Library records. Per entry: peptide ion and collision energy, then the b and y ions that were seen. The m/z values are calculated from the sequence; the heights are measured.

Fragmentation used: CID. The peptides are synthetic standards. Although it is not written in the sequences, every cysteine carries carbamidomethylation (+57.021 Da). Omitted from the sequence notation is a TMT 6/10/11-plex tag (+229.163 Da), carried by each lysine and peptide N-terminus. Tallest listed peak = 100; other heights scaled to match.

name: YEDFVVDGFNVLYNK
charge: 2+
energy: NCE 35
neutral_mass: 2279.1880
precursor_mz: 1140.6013
moz: [376.2757, 393.2336, 490.3187, 522.2761, 637.3031, 653.3820, 766.4661, 784.3715, 865.5345, 883.4399, 979.5774, 982.5083, 1097.5353, 1154.5568, 1183.6672, 1298.6942, 1301.6251, 1397.7626, 1415.6681, 1496.8311, 1514.7365, 1627.8206, 1643.8994, 1758.9264, 1790.8839, 1887.9690, 1904.9268]
int: [5, 4, 10, 9, 59, 17, 17, 25, 8, 33, 11, 22, 100, 4, 85, 28, 7, 20, 7, 10, 10, 8, 26, 4, 3, 3, 2]
ann: ["y1", "b1", "y2", "b2", "b3", "y3", "y4", "b4", "y5", "b5", "y6", "b6", "b7", "b8", "y8", "y9", "b9", "y10", "b10", "y11", "b11", "b12", "y12", "y13", "b13", "y14", "b14"]

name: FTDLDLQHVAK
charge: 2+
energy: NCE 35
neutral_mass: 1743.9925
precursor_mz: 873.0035
moz: [376.2757, 377.2386, 447.3128, 478.2863, 546.3813, 593.3132, 600.3165, 649.8508, 683.4402, 684.8879, 685.3693, 706.3973, 811.4988, 821.4243, 924.5828, 934.5083, 1039.6097, 1062.5669, 1152.6938, 1199.6259, 1267.7208, 1298.6942, 1368.7684, 1369.7313]
int: [20, 12, 49, 7, 24, 83, 6, 3, 41, 10, 5, 14, 12, 100, 69, 20, 16, 43, 55, 27, 8, 23, 11, 20]
ann: ["y1", "b1", "y2", "b2", "y3", "b3", "b8++", "b9++", "y4", "y10++", "b10++", "b4", "y5", "b5", "y6", "b6", "y7", "b7", "y8", "b8", "y9", "b9", "y10", "b10"]

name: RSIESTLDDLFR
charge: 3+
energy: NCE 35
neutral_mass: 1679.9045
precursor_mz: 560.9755
moz: [175.1190, 237.1553, 322.1874, 358.2186, 386.2713, 401.7346, 435.2714, 452.2585, 473.3033, 483.7482, 508.8005, 548.2695, 550.2984, 566.3140, 623.8275, 665.3253, 680.3695, 715.4300, 753.9037, 778.4094, 879.4570, 903.5097, 966.4891]
int: [4, 2, 2, 13, 2, 3, 35, 7, 2, 2, 6, 1, 17, 9, 100, 14, 12, 2, 6, 7, 3, 1, 6]
ann: ["y1", "b2++", "y2", "b4++", "b1", "b5++", "y3", "b6++", "b2", "y8++", "b7++", "y9++", "y4", "b8++", "b9++", "y5", "b10++", "b4", "b11++", "y6", "y7", "b6", "y8"]

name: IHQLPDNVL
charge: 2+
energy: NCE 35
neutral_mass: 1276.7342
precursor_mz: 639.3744
moz: [343.2543, 409.7579, 467.2714, 480.3132, 524.2928, 557.2930, 573.8271, 608.3718, 670.3770, 721.4558, 798.4356, 933.5355, 935.4945]
int: [2, 1, 3, 3, 18, 16, 100, 7, 2, 31, 1, 2, 1]
ann: ["b1", "b5++", "b6++", "b2", "b7++", "y5", "b8++", "b3", "y6", "b4", "y7", "b6", "y8"]

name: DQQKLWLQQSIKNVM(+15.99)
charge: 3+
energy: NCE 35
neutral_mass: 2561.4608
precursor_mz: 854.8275
moz: [345.1971, 479.7897, 536.3318, 629.3714, 685.9135, 736.4225, 749.9427, 813.9720, 857.4880, 914.0301, 936.5386, 1064.5972, 1071.6562, 1092.6591, 1109.6427, 1149.6805, 1192.6558]
int: [22, 22, 56, 100, 56, 22, 67, 56, 11, 11, 22, 22, 22, 22, 22, 11, 11]
ann: ["b1", "b4++", "b5++", "b6++", "b7++", "y4", "b8++", "b9++", "b10++", "b11++", "y6", "y7", "b5", "b12++", "y14++", "b13++", "y8"]

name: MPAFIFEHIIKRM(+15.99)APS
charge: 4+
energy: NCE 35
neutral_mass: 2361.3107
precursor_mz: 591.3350
moz: [203.1026, 361.2107, 433.2586, 458.2635, 467.7707, 476.2728, 524.3127, 525.2956, 529.3006, 562.9903, 577.2762, 580.8548, 601.8151, 612.0131, 648.0549, 649.3842, 658.3572, 668.0430, 676.3690, 697.0667, 713.9055, 714.8992, 720.7457, 787.4398, 789.4531, 843.9818, 917.5160, 936.5215, 1065.5641]
int: [9, 6, 28, 3, 6, 3, 50, 38, 28, 19, 31, 22, 22, 3, 9, 72, 16, 9, 75, 3, 47, 25, 22, 100, 53, 19, 3, 6, 12]
ann: ["y2", "b1", "y9+++", "b2", "y6++", "y10+++", "y7++", "y11+++", "b3", "y12+++", "y5", "y8++", "b8++", "y13+++", "b12+++", "y9++", "b9++", "y15+++", "b4", "b13+++", "y10++", "b10++", "b14+++", "y11++", "b5", "y12++", "y13++", "b6", "b7"]

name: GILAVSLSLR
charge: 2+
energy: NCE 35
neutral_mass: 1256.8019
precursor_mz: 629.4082
moz: [287.1917, 288.2030, 337.7134, 373.2320, 375.2350, 400.2757, 488.3191, 513.3598, 575.3511, 584.3969, 674.4196, 683.4653, 745.4567, 770.4974, 858.5407, 883.5814, 970.6135, 971.6248, 1083.6975]
int: [29, 16, 2, 12, 5, 80, 12, 55, 37, 93, 23, 76, 57, 73, 100, 57, 44, 42, 17]
ann: ["b1", "y2", "y6++", "y7++", "y3", "b2", "y4", "b3", "y5", "b4", "y6", "b5", "y7", "b6", "y8", "b7", "b8", "y9", "b9"]

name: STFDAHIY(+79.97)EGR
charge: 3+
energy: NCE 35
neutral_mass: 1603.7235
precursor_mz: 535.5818
moz: [232.1404, 359.1520, 361.1830, 418.2499, 427.6815, 444.7243, 463.2000, 501.2663, 520.7135, 565.3184, 604.2126, 622.7811, 680.3453, 687.3024, 715.8132, 717.2968, 751.3824, 854.3557, 888.4413]
int: [9, 2, 2, 1, 20, 40, 100, 8, 2, 3, 32, 7, 72, 21, 3, 43, 29, 2, 2]
ann: ["y2", "y5++", "y3", "b2", "y6++", "b6++", "y7++", "b7++", "y8++", "b3", "y4", "b8++", "b4", "b9++", "b10++", "y5", "b5", "y6", "b6"]

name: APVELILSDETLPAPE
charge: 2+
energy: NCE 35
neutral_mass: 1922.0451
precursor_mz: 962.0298
moz: [413.2031, 526.2871, 626.3711, 627.3348, 739.4551, 756.3774, 852.5392, 871.4044, 965.6233, 1052.6553, 1071.5204, 1167.6823, 1296.7249, 1297.6886, 1397.7726, 1510.8566, 1622.8523, 1678.9464]
int: [52, 4, 1, 1, 3, 3, 9, 2, 2, 3, 4, 2, 2, 1, 5, 100, 1, 20]
ann: ["y4", "y5", "b4", "y6", "b5", "y7", "b6", "y8", "b7", "b8", "y10", "b9", "b10", "y12", "b11", "b12", "y15", "b14"]

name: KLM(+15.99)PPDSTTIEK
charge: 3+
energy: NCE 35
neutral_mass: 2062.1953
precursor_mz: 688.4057
moz: [294.2177, 309.7048, 350.7597, 360.2287, 376.2757, 424.2774, 472.8038, 505.3183, 521.3302, 560.3084, 578.8436, 587.4281, 608.8348, 618.4024, 622.3597, 672.8835, 682.3525, 700.5121, 719.4501, 723.4073, 738.8945, 779.9494, 820.4977, 844.4707, 847.5475, 907.5298, 944.6003, 1022.5567, 1119.6095, 1156.6801, 1216.6622, 1363.6976]
int: [7, 3, 19, 2, 20, 47, 5, 36, 2, 2, 92, 9, 100, 26, 12, 21, 45, 6, 23, 22, 4, 14, 11, 13, 32, 69, 11, 4, 8, 2, 26, 1]
ann: ["b1++", "y3++", "b2++", "y4++", "y1", "b3++", "b4++", "y2", "b5++", "y8++", "b6++", "b1", "y9++", "y3", "b7++", "b8++", "y10++", "b2", "y4", "b9++", "y11++", "b10++", "y5", "b11++", "b3", "y6", "b4", "y7", "y8", "b6", "y9", "y10"]